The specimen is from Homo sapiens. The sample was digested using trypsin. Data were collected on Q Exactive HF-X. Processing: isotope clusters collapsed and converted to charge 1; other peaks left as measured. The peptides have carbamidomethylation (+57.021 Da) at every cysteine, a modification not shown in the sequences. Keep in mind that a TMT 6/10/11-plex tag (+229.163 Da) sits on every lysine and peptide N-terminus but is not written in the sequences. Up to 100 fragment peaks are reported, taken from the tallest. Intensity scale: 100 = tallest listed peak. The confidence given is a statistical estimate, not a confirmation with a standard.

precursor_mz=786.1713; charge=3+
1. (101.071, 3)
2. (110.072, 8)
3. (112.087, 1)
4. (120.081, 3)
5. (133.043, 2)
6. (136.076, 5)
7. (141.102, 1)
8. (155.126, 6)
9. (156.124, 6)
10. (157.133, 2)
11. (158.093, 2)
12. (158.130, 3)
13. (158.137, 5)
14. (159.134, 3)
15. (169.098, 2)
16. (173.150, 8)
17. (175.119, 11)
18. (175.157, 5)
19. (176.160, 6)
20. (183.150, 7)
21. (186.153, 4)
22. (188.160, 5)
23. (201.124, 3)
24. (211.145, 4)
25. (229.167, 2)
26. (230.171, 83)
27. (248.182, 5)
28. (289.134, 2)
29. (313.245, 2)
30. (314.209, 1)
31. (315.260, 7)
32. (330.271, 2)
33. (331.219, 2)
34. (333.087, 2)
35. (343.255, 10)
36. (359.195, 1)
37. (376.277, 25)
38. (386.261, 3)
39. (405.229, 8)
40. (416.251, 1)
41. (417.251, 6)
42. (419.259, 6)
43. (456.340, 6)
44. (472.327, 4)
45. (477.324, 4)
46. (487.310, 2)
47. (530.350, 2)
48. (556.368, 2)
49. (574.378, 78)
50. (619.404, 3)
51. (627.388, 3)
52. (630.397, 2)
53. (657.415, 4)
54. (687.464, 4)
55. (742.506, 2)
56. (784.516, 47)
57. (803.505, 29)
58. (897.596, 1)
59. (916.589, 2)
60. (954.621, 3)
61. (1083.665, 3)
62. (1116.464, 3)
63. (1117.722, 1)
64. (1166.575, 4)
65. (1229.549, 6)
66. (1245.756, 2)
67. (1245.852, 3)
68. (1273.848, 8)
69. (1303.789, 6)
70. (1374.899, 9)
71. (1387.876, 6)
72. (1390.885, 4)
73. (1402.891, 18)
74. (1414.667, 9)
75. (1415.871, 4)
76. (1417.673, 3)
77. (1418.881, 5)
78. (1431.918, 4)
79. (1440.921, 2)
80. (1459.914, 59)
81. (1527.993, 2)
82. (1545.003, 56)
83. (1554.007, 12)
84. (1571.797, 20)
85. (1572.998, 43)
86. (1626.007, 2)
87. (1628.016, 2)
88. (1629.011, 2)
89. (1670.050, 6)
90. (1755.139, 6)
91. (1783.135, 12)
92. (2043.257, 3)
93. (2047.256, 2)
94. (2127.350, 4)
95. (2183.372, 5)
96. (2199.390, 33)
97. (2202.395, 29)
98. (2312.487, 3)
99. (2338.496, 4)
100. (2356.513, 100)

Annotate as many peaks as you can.
parent+ 2356.513
cleaved tag 230.171
y3+ 574.378
b7+ 1459.914
a8+ 1545.003
y5+ 784.516
b8+ 1572.998
b3+ 803.505
y1+ 376.277
b6+ 1402.891
b10+ 1783.135
y10+ 1554.007
a6+ 1374.899
b5+ 1273.848
a10+ 1755.139
b9+ 1670.050
internal-IKEG 657.415
y4+ 687.464
y2+ 477.324
a7+ 1431.918
y7+ 954.621
a5+ 1245.852
y8+ 1083.665
b1+ 331.219
b4+ 916.589
y3-H2O+ 556.368
y9+ 1440.921
y6+ 897.596

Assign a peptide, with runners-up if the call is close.
TKDIKEGIPLPTK (0.99)

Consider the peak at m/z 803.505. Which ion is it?
The peak at m/z 803.505 is b3+: the first 3 residues (TKD), charge 1+.